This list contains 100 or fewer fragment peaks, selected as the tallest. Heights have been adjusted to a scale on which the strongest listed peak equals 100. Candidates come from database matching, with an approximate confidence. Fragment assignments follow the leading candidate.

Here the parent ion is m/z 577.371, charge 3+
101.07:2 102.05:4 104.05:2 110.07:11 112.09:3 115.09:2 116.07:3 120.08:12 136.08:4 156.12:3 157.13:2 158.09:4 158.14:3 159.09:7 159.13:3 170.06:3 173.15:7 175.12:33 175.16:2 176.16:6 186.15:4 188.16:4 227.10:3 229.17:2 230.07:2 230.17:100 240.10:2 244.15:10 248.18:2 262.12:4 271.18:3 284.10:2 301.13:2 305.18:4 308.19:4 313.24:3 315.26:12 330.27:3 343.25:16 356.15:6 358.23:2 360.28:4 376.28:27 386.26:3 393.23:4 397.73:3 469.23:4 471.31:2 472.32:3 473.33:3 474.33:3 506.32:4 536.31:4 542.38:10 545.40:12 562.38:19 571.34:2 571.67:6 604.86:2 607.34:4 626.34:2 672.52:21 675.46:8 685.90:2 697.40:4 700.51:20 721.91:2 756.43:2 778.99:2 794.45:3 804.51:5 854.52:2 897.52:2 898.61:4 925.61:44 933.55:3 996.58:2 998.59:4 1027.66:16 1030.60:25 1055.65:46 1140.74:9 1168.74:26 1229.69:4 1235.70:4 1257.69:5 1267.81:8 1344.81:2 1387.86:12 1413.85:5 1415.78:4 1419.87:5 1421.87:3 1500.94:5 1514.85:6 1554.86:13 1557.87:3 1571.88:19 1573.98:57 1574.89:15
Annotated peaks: 376.28 [y1 +K[+229.1629]]; 562.38 [y3 +VS]; 675.46 [y4 +L]; 804.51 [y5 +E]; 933.55 [y6 +E]; 1030.60 [y7 +P]; 1387.86 [y8 +K[+229.1629]]; 343.25 [b1 +[+229.1629]-L]; 700.51 [b2 +K[+229.1629]]; 1055.65 [b5 +PEE]; 1168.74 [b6 +L]; 1267.81 [b7 +V]; 315.26 [a1]; 672.52 [a2]; 1027.66 [a5]; 1140.74 [a6]; 356.15 [internal-PEE]; 469.23 [internal-PEEL]; 102.05 [imm E]; 230.17 [cleaved tag]
Top candidate: [+229.1629]-LK[+229.1629]PEELVSK[+229.1629] (prob. 0.99)
Mods: a TMT 6/10/11-plex tag on the N-terminus, a TMT 6/10/11-plex tag on K2 and a TMT 6/10/11-plex tag on K9
Share of listed intensity explained: 45%
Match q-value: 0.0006
Protein: Death-inducer obliterator 1 (DIDO1, Q9BTC0)
Position in protein: 757-765
Species: Homo sapiens
Residues the ladder does not order: none

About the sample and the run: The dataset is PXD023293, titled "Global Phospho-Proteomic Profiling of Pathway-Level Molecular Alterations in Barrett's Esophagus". The sample originates from Homo sapiens. Sample conditions: material: esophageal biopsy; multiplexed: Barrett's esophagus, paired adjacent normal and non-Barrett's control biopsies. The proteins had been digested by trypsin. Spectrometer: Q Exactive HF-X. Fragment peaks have been charge-reduced to 1+ wherever their charge could be determined.